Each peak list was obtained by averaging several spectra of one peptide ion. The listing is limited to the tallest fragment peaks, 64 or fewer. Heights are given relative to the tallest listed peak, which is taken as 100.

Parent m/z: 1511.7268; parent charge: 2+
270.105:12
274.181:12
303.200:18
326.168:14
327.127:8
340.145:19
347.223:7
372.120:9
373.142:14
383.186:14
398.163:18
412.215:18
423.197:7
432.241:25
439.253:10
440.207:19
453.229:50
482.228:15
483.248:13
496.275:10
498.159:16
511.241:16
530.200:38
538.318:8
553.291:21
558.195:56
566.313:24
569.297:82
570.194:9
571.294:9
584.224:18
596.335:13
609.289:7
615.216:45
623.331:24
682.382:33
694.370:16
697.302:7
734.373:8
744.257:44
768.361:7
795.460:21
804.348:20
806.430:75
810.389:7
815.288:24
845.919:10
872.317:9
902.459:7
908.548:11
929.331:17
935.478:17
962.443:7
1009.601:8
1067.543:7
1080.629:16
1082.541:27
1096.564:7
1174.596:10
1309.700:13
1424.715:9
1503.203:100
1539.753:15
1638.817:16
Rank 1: C(+57.02)LDWGEAGGPDLIVDDGGDATLLIHEGVK
Probability: 90%
Modifications: carbamidomethylation on C1
Elemental formula: C131H204N34O46S
Monoisotopic mass: 3021.4390 Da
Order taken from the database: C1-G8, G9-I13, G17-D19, G27-K29
Assignments: 303.200 y3, 432.241 y4, 569.297 y5, 682.382 y6, 795.460 y7, 908.548 y8, 1009.601 y9, 1080.629 y10, 1309.700 y13, 1424.715 y14, 1539.753 y15, 1638.817 y16, 1067.543 y21^2, 1503.203 prec-NH3^2, 270.105 GPD internal, 326.168 PDL internal, 327.127 GGPD internal, 373.142 WGE internal, 383.186 GPDL internal, 423.197 HEGV internal, 439.253 PDLI internal, 538.318 PDLIV internal

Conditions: The sample material stems from Zea mays. Ions fragmented via CID.